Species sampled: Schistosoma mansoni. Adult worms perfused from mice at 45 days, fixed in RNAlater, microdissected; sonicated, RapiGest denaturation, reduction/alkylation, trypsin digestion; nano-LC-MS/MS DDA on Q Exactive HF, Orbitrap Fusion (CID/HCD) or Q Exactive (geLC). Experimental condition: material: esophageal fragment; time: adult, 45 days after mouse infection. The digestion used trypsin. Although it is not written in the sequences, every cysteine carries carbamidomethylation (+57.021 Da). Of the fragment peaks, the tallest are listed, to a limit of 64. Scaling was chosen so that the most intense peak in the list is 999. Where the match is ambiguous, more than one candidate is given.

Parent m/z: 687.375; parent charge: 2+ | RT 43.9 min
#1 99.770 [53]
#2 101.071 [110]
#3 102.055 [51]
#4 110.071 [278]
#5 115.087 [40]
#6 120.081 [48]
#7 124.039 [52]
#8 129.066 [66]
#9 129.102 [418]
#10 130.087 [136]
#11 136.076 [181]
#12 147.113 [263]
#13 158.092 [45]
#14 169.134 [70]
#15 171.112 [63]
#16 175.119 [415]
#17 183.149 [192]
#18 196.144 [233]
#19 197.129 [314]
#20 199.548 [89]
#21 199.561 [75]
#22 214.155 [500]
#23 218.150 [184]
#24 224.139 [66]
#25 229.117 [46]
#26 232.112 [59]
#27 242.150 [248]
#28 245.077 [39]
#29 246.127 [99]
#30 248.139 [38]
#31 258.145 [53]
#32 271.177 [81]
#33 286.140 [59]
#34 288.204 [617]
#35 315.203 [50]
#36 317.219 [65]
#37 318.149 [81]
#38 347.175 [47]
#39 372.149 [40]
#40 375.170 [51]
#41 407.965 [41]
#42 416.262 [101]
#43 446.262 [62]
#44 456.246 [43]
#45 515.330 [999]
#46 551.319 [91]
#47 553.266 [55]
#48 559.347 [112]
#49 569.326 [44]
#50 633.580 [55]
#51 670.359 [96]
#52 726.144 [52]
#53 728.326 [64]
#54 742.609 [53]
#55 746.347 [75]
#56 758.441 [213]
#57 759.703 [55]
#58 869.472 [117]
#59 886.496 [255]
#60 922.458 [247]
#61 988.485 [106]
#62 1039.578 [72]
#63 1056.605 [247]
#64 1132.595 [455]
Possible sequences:
1. IGM[+15.9949]GLQAQLEVAK [high, 99%]
Elemental formula: C59H104N16O19S | Monoisotopic mass: 1372.7384 Da | Matched intensity: 27% | Species: Schistosoma mansoni | Neutral mass: 1372.735 Da | Order not shown by the fragments: I1-G2, A7-Q8
Peak assignments:
#1 99.770 [53] <?>
#2 101.071 [110] <imm. Q>
#3 102.055 [51] <imm. E>
#4 110.071 [278] <?>
#5 115.087 [40] <?>
#6 120.081 [48] <?>
#7 124.039 [52] <?>
#8 129.066 [66] <?>
#9 129.102 [418] <y1-18>
#10 130.087 [136] <y1-17>
#11 136.076 [181] <?>
#12 147.113 [263] <y1>
#13 158.092 [45] <?>
#14 169.134 [70] <?>
#15 171.112 [63] <b2>
#16 175.119 [415] <?>
#17 183.149 [192] <?>
#18 196.144 [233] <?>
#19 197.129 [314] <?>
#20 199.548 [89] <?>
#21 199.561 [75] <?>
#22 214.155 [500] <?>
#23 218.150 [184] <y2>
#24 224.139 [66] <?>
#25 229.117 [46] <?>
#26 232.112 [59] <?>
#27 242.150 [248] <?>
#28 245.077 [39] <?>
#29 246.127 [99] <?>
#30 248.139 [38] <?>
#31 258.145 [53] <?>
#32 271.177 [81] <?>
#33 286.140 [59] <?>
#34 288.204 [617] <?>
#35 315.203 [50] <?>
#36 317.219 [65] <y3>
#37 318.149 [81] <b3>
#38 347.175 [47] <a4>
#39 372.149 [40] <?>
#40 375.170 [51] <b4>
#41 407.965 [41] <?>
#42 416.262 [101] <?>
#43 446.262 [62] <y4>
#44 456.246 [43] <?>
#45 515.330 [999] <?>
#46 551.319 [91] <?>
#47 553.266 [55] <?>
#48 559.347 [112] <y5>
#49 569.326 [44] <?>
#50 633.580 [55] <?>
#51 670.359 [96] <?>
#52 726.144 [52] <?>
#53 728.326 [64] <?>
#54 742.609 [53] <?>
#55 746.347 [75] <?>
#56 758.441 [213] <y7>
#57 759.703 [55] <?>
#58 869.472 [117] <y8-17>
#59 886.496 [255] <y8>
#60 922.458 [247] <?>
#61 988.485 [106] <?>
#62 1039.578 [72] <y10-17>
#63 1056.605 [247] <y10>
#64 1132.595 [455] <?>